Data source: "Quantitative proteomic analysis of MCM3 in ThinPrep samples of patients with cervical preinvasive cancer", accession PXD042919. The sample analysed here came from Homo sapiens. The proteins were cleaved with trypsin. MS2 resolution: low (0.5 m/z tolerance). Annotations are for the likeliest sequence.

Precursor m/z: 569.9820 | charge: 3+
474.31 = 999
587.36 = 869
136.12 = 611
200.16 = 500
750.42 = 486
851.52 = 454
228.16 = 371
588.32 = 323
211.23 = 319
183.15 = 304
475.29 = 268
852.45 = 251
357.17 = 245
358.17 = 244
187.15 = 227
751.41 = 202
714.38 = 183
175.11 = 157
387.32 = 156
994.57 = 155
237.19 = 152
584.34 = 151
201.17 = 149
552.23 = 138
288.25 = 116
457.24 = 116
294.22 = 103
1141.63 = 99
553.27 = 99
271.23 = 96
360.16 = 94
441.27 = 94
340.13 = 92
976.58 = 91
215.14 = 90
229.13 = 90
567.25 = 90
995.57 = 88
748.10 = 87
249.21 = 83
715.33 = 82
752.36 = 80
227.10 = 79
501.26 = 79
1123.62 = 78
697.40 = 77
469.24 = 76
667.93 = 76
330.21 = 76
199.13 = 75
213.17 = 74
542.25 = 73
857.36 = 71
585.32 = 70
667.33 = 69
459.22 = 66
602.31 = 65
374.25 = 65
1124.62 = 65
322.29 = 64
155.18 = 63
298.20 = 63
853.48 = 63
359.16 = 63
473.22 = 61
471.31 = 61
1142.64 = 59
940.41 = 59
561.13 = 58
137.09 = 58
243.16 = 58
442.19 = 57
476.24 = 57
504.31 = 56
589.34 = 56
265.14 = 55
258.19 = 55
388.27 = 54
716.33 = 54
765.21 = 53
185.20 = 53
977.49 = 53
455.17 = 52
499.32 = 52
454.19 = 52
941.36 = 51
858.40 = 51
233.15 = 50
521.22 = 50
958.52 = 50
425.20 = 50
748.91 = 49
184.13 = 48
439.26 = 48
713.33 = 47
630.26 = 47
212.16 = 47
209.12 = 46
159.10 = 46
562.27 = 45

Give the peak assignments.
{"136.12": "imm. Y", "175.11": "y1", "200.16": "a2", "228.16": "b2", "271.23": "y2-NH3", "288.25": "y2", "294.22": "y5 2+", "340.13": "b3-NH3", "357.17": "b3", "387.32": "y3", "388.27": "y3 M+1", "454.19": "b4", "457.24": "y4-NH3", "474.31": "y4", "475.29": "y4 M+1", "552.23": "b9-H2O 2+", "567.25": "b5", "587.36": "y5", "588.32": "y5 M+1", "697.40": "b6-NH3", "714.38": "b6", "715.33": "b6 M+1", "750.42": "y6", "751.41": "y6 M+1", "851.52": "y7", "852.45": "y7 M+1", "857.36": "b7", "958.52": "b8", "976.58": "y8-H2O", "994.57": "y8", "995.57": "y8 M+1", "1123.62": "y9-H2O", "1141.63": "y9", "1142.64": "y9 M+1"}

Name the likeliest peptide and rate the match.
#1 NLEPLFE[+14.0157]TYLSVLR - very likely, 90%

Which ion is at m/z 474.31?
Peak at m/z 474.31, assigned y4: the last 4 residues (SVLR), charge 1+.